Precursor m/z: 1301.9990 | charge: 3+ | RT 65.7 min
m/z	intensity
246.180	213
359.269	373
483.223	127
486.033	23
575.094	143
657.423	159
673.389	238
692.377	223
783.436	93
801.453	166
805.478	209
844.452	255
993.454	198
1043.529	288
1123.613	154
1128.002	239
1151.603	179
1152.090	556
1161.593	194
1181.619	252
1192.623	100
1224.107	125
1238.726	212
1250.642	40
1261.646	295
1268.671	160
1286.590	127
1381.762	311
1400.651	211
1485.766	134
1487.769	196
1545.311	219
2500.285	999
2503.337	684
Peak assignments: 359.27 y3, 1381.76 b12, 673.39 b6, 246.18 y2, 801.45 b7, 1268.67 b11, 657.42 y6, 1123.61 y10, 783.44 b7-H2O
Putative IDs:
- SIPYVLQPEQIIPGVADYYATTVFDGFDFANLLVK [possible]
Neutral mass: 3902.975 Da

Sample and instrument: Derived from Flavobacterium johnsoniae. The protease used was trypsin. The mass spectrometer used for acquisition was timsTOF Pro.